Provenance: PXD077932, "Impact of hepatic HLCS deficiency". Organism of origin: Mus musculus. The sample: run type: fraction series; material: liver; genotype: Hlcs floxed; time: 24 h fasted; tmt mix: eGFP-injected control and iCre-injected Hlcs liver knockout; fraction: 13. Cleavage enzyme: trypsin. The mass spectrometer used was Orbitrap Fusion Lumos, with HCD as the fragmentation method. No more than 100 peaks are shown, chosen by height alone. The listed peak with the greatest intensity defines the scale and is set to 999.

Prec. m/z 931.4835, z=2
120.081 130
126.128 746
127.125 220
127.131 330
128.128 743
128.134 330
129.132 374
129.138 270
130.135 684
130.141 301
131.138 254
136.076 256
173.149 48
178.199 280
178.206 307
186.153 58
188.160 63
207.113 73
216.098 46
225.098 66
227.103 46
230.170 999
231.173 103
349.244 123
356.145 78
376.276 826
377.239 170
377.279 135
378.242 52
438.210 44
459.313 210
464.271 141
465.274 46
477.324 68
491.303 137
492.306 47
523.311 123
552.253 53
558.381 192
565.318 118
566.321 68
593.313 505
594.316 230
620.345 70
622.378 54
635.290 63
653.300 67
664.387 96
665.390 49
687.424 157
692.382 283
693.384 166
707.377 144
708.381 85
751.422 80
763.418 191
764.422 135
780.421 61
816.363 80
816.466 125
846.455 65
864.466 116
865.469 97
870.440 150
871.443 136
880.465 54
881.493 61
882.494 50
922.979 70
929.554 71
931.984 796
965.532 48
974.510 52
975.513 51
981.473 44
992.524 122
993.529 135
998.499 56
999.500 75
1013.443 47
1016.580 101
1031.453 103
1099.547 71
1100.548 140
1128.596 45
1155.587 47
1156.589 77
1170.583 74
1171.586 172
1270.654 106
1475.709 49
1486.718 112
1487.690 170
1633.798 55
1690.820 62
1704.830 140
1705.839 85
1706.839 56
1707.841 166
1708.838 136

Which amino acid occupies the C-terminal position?
Lysine (K).

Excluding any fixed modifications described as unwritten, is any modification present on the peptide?
Yes, this peptide has a TMT 6/10/11-plex tag on the N-terminus and a TMT 6/10/11-plex tag on K12.

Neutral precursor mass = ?
1860.952 Da, where the mass equals 2 times (m/z − 1.00728).

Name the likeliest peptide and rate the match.
(tmt)-FSEVATQYSEDK(tmt)
ID confidence: confident
Next best: -

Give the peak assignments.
{"120.081": "immonium F", "126.128": "reporter ion", "127.125": "reporter ion", "127.131": "reporter ion", "128.128": "reporter ion", "128.134": "reporter ion", "129.132": "reporter ion", "129.138": "reporter ion", "130.135": "reporter ion", "130.141": "reporter ion", "131.138": "reporter ion", "136.076": "immonium Y", "230.170": "intact tag", "231.173": "intact tag 13C", "349.244": "a1", "376.276": "y1", "377.239": "b1", "377.279": "y1 13C", "378.242": "b1 13C", "464.271": "b2", "465.274": "b2 13C", "491.303": "y2", "492.306": "y2 13C", "565.318": "a3", "566.321": "a3 13C", "593.313": "b3", "594.316": "b3 13C", "620.345": "y3", "664.387": "a4", "665.390": "a4 13C", "692.382": "b4", "693.384": "b4 13C", "707.377": "y4", "708.381": "y4 13C", "763.418": "b5", "764.422": "b5 13C", "846.455": "b6-H2O", "864.466": "b6", "865.469": "b6 13C", "870.440": "y5", "871.443": "y5 13C", "974.510": "b7-H2O", "975.513": "b7-H2O 13C", "981.473": "y6-NH3", "992.524": "b7", "993.529": "b7 13C", "998.499": "y6", "1099.547": "y7", "1155.587": "b8", "1170.583": "y8"}